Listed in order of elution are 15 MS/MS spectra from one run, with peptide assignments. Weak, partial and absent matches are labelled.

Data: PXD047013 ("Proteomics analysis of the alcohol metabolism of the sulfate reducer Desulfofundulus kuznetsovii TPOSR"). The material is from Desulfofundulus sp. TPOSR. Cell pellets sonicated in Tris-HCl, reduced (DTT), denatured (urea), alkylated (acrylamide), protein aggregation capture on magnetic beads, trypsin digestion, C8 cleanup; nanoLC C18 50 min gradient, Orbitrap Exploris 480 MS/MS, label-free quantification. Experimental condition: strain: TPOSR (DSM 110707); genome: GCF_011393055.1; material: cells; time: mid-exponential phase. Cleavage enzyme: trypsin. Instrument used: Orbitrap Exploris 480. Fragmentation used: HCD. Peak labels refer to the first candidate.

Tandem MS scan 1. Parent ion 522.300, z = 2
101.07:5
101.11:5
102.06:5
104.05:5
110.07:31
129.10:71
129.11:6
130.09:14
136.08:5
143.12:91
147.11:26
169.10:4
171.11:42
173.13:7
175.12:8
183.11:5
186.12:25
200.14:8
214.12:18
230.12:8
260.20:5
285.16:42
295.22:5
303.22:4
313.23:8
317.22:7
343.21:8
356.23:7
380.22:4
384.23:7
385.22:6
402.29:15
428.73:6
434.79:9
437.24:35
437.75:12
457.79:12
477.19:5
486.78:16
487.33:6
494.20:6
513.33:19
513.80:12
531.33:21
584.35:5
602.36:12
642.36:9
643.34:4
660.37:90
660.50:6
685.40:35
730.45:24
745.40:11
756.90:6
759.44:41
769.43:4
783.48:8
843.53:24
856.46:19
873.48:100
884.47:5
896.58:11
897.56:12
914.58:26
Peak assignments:
147.11  y1+ +K
303.22  y2+ +R
402.29  y3+ +V
531.33  y4+ +E
660.37  y5+ +E
759.44  y6+ +V
380.22  y6++
873.48  y7+ +N
437.24  y7++
486.78  y8++ +V
171.11  b2+ +AV
285.16  b3+ +N
384.23  b4+ +V
129.10  y1-H2O+
130.09  y1-NH3+
642.36  y5-H2O+
643.34  y5-NH3+
856.46  y7-NH3+
428.73  y7-NH3++
143.12  a2+
186.12  internal-VN-CO
214.12  internal-VN
101.11  imm K
102.06  imm E
129.11  imm R
Interpretation: AVNVEEVRK
Chance of being right: 99%
Lower-ranked matches: none close
Modifications: none
Calculated monoisotopic mass: 1042.5771 Da
Matched intensity: 64%
Cleavages seen: 8 of 8

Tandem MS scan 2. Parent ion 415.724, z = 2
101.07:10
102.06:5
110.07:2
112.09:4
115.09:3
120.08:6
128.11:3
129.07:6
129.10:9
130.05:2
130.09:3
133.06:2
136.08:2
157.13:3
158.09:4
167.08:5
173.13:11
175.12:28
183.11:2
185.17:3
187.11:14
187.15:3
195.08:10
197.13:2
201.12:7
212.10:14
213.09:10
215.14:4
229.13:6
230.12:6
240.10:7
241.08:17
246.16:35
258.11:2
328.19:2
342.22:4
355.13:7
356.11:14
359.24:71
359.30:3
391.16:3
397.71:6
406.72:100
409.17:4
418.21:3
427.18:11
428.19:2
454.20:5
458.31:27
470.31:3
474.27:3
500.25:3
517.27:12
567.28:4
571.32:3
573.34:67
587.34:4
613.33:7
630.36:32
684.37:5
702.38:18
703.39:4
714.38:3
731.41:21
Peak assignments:
175.12  y1+ +R
246.16  y2+ +A
359.24  y3+ +L
458.31  y4+ +V
573.34  y5+ +D
702.38  y6+ +E
258.11  b2+ +QE
158.09  y1-NH3+
229.13  y2-NH3+
342.22  y3-NH3+
684.37  y6-H2O+
240.10  b2-H2O+
241.08  b2-NH3+
355.13  b3-H2O+
356.11  b3-NH3+
454.20  b4-H2O+
567.28  b5-H2O+
101.07  a1+
230.12  a2+
406.72  p-H2O++
328.19  internal-DVL
102.06  imm E
112.09  imm R-NH3
Interpretation: QEDVLAR
Chance of being right: 99%
Lower-ranked matches: none close
Modifications: none
Calculated monoisotopic mass: 829.4294 Da
Matched intensity: 64%
Cleavages seen: 6 of 6

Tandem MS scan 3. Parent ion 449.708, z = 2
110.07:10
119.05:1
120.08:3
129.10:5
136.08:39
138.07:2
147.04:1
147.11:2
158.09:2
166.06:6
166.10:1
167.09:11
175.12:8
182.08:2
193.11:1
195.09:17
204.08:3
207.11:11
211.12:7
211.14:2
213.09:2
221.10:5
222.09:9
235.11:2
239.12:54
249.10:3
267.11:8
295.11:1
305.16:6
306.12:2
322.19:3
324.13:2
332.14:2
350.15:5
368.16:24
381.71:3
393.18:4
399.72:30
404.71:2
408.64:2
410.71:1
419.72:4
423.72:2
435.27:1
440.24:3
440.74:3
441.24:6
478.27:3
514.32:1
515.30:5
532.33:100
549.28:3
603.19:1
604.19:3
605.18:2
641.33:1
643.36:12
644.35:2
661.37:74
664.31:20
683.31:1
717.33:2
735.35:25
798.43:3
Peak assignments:
182.08  y1+ +Y
393.18  y4+ +PGG
549.28  y5+ +R
664.31  y6+ +D
735.35  y7+ +A
235.11  b2+ +YA
717.33  b7+
207.11  a2+
136.08  imm Y
Interpretation: YADRPGGY
Chance of being right: 80%
Lower-ranked matches: none close

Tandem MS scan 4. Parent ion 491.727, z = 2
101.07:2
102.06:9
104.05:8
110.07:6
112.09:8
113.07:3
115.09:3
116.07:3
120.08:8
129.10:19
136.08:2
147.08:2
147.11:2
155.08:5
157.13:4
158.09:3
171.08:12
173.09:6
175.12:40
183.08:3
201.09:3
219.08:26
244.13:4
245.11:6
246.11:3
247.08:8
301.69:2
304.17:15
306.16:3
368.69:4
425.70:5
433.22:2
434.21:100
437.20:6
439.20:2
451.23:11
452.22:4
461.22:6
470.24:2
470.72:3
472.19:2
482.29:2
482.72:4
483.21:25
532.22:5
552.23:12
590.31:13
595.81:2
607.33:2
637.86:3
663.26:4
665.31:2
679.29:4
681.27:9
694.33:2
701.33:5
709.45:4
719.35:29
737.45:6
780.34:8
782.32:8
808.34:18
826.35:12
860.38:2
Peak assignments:
175.12  y1+ +R
451.23  y3+ +FE
607.33  y4+ +R
304.17  y4++
368.69  y5++ +E
434.21  y6++ +M
247.08  b2+ +DM
532.22  b4+ +ER
679.29  b5+ +F
808.34  b6+ +E
158.09  y1-NH3+
433.22  y3-H2O+
590.31  y4-NH3+
719.35  y5-NH3+
425.70  y6-NH3++
219.08  a2+
780.34  a6+
482.72  p-H2O++
483.21  p-NH3++
102.06  imm E
104.05  imm M
112.09  imm R-NH3
120.08  imm F
Interpretation: DMERFER
Chance of being right: 99%
Lower-ranked matches: none close
Modifications: none
Calculated monoisotopic mass: 981.4338 Da
Matched intensity: 65%
Cleavages seen: 6 of 6

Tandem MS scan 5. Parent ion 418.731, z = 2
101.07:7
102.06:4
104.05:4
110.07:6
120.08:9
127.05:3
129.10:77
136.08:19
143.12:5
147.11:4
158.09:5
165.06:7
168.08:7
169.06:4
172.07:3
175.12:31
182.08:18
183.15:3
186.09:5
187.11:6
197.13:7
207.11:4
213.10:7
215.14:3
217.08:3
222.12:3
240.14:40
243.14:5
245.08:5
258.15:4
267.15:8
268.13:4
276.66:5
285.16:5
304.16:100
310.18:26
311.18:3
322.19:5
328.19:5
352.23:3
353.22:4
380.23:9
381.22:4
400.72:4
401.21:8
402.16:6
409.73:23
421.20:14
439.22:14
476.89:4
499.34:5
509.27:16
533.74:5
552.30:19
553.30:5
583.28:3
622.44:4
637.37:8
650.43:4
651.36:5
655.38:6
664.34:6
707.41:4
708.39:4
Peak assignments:
182.08  y1+ +Y
310.18  y2+ +K
439.22  y3+ +E
552.30  y4+ +L
276.66  y4++
708.39  y6+ +GV
186.09  b2+ +QG
285.16  b3+ +V
655.38  b6+ +LEK
328.19  b6++
421.20  y3-H2O+
168.08  b2-H2O+
169.06  b2-NH3+
267.15  b3-H2O+
268.13  b3-NH3+
380.23  b4-H2O+
381.22  b4-NH3+
509.27  b5-H2O+
637.37  b6-H2O+
101.07  a1+
158.09  a2+
409.73  p-H2O++
102.06  imm E
136.08  imm Y
Interpretation: QGVLEKY
Chance of being right: 99%
Lower-ranked matches: none close
Modifications: none
Calculated monoisotopic mass: 835.4440 Da
Matched intensity: 36%
Cleavages seen: 6 of 6

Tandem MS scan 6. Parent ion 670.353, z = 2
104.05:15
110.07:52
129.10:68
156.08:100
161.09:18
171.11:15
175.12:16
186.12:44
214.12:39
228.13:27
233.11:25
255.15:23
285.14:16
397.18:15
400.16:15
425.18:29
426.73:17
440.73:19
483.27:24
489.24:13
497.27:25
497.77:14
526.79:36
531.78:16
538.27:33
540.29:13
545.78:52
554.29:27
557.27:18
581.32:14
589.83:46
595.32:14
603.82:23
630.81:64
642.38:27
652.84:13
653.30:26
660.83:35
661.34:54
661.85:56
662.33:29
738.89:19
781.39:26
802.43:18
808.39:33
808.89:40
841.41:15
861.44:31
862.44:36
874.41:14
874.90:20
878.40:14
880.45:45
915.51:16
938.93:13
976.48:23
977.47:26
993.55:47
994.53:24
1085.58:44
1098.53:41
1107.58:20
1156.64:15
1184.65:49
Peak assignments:
233.11  y2+ +VD
802.43  y7+
915.51  y8+ +L
526.79  y9++ +H
425.18  b4+
538.27  b5+ +L
653.30  b6+ +D
781.39  b7+ +K
880.45  b8+ +V
440.73  b8++
993.55  b9+ +I
497.27  b9++
1107.58  b10+ +N
554.29  b10++
603.82  b11++ +V
862.44  b8-H2O+
545.78  b10-NH3++
595.32  b11-NH3++
397.18  a4+
661.34  p-H2O++
661.85  p-NH3++
110.07  imm H
Interpretation: GTEHLDKVINVD
Chance of being right: 99%
Lower-ranked matches: none close
Modifications: none
Calculated monoisotopic mass: 1338.6779 Da
Matched intensity: 37%
Cleavages seen: 9 of 11

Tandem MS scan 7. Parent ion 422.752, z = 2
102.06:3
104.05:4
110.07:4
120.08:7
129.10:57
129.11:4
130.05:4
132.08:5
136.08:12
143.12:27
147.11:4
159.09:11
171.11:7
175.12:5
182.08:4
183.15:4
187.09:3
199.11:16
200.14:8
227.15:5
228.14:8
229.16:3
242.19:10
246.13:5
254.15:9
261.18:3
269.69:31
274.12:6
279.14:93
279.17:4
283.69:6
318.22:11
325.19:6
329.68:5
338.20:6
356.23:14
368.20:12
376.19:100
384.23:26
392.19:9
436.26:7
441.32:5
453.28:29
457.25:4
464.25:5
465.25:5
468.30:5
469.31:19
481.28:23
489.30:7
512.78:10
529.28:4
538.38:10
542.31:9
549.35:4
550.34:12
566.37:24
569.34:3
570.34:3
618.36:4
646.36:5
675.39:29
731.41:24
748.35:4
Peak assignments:
182.08  y1+ +Y
279.14  y2+ +P
376.19  y3+ +P
731.41  y6+ +KNL
242.19  b2+ +IK
356.23  b3+ +N
566.37  b5+ +LP
283.69  b5++
549.35  b5-NH3+
538.38  a5+
325.19  internal-NLP
453.28  internal-KNLP
136.08  imm Y
Interpretation: IKNLPPY
Chance of being right: 98%
Lower-ranked matches: none close
Modifications: none
Calculated monoisotopic mass: 843.4854 Da
Matched intensity: 41%
Cleavages seen: 6 of 6

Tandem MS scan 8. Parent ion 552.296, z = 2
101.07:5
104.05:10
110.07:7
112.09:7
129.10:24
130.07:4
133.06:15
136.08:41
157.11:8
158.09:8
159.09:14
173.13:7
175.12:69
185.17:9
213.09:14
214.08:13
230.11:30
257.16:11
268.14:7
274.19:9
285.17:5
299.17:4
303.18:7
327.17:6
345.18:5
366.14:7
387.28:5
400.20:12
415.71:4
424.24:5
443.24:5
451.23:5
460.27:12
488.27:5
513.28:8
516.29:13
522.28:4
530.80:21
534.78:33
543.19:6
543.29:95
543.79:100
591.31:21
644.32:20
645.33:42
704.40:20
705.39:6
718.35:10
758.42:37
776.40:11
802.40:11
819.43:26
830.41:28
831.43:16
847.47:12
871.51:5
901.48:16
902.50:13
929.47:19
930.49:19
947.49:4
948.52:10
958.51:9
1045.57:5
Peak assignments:
175.12  y1+ +R
274.19  y2+ +V
460.27  y3+ +W
591.31  y4+ +M
704.40  y5+ +I
819.43  y6+ +D
488.27  y7++ +R
285.17  b2+ +QR
400.20  b3+ +D
513.28  b4+ +I
644.32  b5+ +M
830.41  b6+ +W
415.71  b6++
929.47  b7+ +V
157.11  y1-H2O+
158.09  y1-NH3+
257.16  y2-NH3+
443.24  y3-NH3+
802.40  y6-NH3+
958.51  y7-NH3+
268.14  b2-NH3+
101.07  a1+
901.48  a7+
543.29  p-H2O++
543.79  p-NH3++
104.05  imm M
112.09  imm R-NH3
159.09  imm W
Interpretation: QRDIMWVR
Chance of being right: 99%
Lower-ranked matches: none close
Modifications: none
Calculated monoisotopic mass: 1102.5706 Da
Matched intensity: 54%
Cleavages seen: 7 of 7

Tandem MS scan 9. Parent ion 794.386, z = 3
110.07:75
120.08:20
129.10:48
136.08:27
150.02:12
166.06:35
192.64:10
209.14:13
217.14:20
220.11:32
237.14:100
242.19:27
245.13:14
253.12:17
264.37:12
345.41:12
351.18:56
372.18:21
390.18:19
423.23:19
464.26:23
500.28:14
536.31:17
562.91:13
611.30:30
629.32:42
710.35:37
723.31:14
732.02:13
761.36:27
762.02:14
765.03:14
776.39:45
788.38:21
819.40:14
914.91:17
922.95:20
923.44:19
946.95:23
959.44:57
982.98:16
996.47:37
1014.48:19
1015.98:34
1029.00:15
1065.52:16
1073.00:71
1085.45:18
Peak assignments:
253.12  y2+ +YA
390.18  y3+ +H
723.31  y6+ +GEF
959.44  y16++
1015.98  y17++ +L
1073.00  y18++ +N
761.36  y19+++ +H
237.14  b2+ +VH
351.18  b3+ +N
464.26  b4+ +L
536.31  b9++
922.95  b16++
209.14  a2+
788.38  p-H2O+++
110.07  imm H
120.08  imm F
136.08  imm Y
Interpretation: VHNLPERPKDIEDDGEFHYA
Chance of being right: 90%
Lower-ranked matches: none close
Modifications: none
Calculated monoisotopic mass: 2380.1084 Da
Matched intensity: 47%
Cleavages seen: 9 of 19

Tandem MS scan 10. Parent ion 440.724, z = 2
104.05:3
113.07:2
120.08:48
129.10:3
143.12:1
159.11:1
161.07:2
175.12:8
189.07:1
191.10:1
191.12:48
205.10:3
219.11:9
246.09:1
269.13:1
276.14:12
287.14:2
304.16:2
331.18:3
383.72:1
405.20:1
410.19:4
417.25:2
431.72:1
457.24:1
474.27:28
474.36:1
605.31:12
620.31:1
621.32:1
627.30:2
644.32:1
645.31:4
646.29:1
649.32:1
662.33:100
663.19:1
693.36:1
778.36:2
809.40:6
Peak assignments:
175.12  y1+ +R
304.16  y2+ +E
417.25  y3+ +I
474.27  y4+ +G
605.31  y5+ +M
662.33  y6+ +G
809.40  y7+ +F
405.20  y7++
219.11  b2+ +AF
276.14  b3+ +G
287.14  y2-NH3+
457.24  y4-NH3+
644.32  y6-H2O+
645.31  y6-NH3+
191.12  a2+
431.72  p-H2O++
161.07  internal-GM-CO
189.07  internal-GM
205.10  internal-FG
246.09  internal-GMG
104.05  imm M
120.08  imm F
Interpretation: AFGMGIER
Chance of being right: 99%
Lower-ranked matches: none close
Modifications: none
Calculated monoisotopic mass: 879.4273 Da
Matched intensity: 91%
Cleavages seen: 7 of 7

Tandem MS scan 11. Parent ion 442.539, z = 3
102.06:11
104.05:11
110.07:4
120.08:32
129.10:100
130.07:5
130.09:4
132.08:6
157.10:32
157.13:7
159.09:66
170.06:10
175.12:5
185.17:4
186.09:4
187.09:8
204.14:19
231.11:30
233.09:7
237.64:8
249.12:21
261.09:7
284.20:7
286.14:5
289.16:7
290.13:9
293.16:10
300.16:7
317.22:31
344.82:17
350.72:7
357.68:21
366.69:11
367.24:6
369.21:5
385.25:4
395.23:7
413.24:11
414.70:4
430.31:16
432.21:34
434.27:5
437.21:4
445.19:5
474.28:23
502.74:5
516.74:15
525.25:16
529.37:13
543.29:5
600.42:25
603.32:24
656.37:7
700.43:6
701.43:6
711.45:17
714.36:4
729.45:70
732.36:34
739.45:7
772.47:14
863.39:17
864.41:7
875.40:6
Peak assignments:
175.12  y1+ +R
289.16  y2+ +N
474.28  y4+ +GK
237.64  y4++
603.32  y5+ +E
732.36  y6+ +E
366.69  y6++
432.21  y7++ +M
525.25  y8++ +W
293.16  y5-H2O++
714.36  y6-H2O+
357.68  y6-H2O++
516.74  y8-NH3++
445.19  b3-H2O+
102.06  a1+
249.12  a2+
104.05  imm M
120.08  imm F
159.09  imm W
Interpretation: EFWMEEGKNR
Chance of being right: 99%
Lower-ranked matches: none close
Modifications: none
Calculated monoisotopic mass: 1324.5870 Da
Matched intensity: 37%
Cleavages seen: 7 of 9

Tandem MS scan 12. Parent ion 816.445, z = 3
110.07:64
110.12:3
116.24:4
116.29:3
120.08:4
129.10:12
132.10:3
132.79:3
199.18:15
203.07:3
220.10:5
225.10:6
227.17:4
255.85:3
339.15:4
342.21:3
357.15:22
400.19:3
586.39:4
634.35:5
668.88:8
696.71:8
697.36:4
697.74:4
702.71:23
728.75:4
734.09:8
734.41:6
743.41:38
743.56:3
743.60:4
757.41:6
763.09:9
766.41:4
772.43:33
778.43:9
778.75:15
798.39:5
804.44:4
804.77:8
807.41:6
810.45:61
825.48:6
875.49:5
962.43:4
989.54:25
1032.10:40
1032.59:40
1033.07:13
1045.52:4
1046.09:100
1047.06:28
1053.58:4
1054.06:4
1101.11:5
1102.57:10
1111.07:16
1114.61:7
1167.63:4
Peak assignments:
220.10  y2+ +SN
357.15  y3+ +H
798.39  y8+
668.88  y13++
1053.58  y21++
702.71  y21+++
1111.07  y22++ +D
1167.63  y23++ +I
778.75  y23+++
227.17  b2+ +II
342.21  b3+ +D
634.35  b12++
825.48  b16++
989.54  b20++
1046.09  b21++ +L
1114.61  b22++ +H
203.07  y2-NH3+
339.15  y3-H2O+
1102.57  y22-NH3++
199.18  a2+
810.45  p-H2O+++
225.10  internal-HS
110.07  imm H
Interpretation: IIDGSSIRPGDRLVGLPSSGLHSN
Chance of being right: 90%
Lower-ranked matches: none close
Modifications: none
Calculated monoisotopic mass: 2446.2928 Da
Matched intensity: 55%
Cleavages seen: 9 of 23

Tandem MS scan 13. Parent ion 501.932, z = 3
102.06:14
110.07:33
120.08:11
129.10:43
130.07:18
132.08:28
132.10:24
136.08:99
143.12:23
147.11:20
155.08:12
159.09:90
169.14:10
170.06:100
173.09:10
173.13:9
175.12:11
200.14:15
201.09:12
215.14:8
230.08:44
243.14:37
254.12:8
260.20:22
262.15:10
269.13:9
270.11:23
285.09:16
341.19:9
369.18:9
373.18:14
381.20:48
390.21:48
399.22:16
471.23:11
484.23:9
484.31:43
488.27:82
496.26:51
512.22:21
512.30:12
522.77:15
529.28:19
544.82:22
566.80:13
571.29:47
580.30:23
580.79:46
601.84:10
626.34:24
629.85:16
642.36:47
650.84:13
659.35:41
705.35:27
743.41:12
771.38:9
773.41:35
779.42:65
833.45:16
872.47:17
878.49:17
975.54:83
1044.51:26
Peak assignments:
373.18  y4+
529.28  y5+ +R
642.36  y6+ +L
779.42  y7+ +H
390.21  y7++
878.49  y8+ +V
975.54  y9+ +P
488.27  y9++
544.82  y10++ +L
601.84  y11++ +N
659.35  y12++ +D
650.84  y12-NH3++
512.22  b4-NH3+
496.26  p-NH3+++
102.06  imm E
110.07  imm H
159.09  imm W
Interpretation: WDNLPVHLRPEAG
Chance of being right: 99%
Lower-ranked matches: none close
Modifications: none
Calculated monoisotopic mass: 1502.7630 Da
Matched intensity: 38%
Cleavages seen: 9 of 12

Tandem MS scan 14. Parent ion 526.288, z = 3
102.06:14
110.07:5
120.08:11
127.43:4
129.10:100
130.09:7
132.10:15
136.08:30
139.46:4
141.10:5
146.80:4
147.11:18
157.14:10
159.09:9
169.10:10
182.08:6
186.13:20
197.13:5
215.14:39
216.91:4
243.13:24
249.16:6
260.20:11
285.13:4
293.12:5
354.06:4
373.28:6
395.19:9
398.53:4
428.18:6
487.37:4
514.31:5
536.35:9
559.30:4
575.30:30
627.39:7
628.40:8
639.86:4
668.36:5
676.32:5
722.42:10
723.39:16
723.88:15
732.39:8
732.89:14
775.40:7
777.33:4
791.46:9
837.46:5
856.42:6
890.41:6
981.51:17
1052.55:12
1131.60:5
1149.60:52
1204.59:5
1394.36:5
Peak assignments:
147.11  y1+ +K
260.20  y2+ +L
373.28  y3+ +L
536.35  y4+ +Y
722.42  y5+ +W
837.46  y6+ +D
981.51  y8+ +GS
1052.55  y9+ +A
1149.60  y10+ +P
575.30  y10++
732.39  y13++ +EGK
243.13  b2+ +LE
129.10  y1-H2O+
130.09  y1-NH3+
1131.60  y10-H2O+
215.14  a2+
141.10  internal-PA-CO
169.10  internal-PA
186.13  internal-GK
428.18  internal-PAGSD
102.06  imm E
136.08  imm Y
159.09  imm W
732.89  y13++ M+1
Interpretation: LEGKPAGSDWYLLK
Chance of being right: 99%
Lower-ranked matches: none close
Modifications: none
Calculated monoisotopic mass: 1575.8297 Da
Matched intensity: 68%
Cleavages seen: 11 of 13

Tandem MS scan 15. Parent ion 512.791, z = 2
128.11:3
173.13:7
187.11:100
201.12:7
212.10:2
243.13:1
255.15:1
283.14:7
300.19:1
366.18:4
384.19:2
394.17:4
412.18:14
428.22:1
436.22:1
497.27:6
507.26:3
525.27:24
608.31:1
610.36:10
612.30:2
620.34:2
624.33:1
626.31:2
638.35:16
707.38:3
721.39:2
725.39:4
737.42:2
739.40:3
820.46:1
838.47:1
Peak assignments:
187.11  y2+ +PA
300.19  y3+ +L
201.12  b2+ +VT
610.36  b7+
725.39  b8+ +D
838.47  b9+ +L
525.27  y6-H2O+
638.35  y7-H2O+
707.38  b8-H2O+
820.46  b9-H2O+
173.13  a2+
Interpretation: VTAPLAGDLPA
Chance of being right: 65%
Lower-ranked matches: none close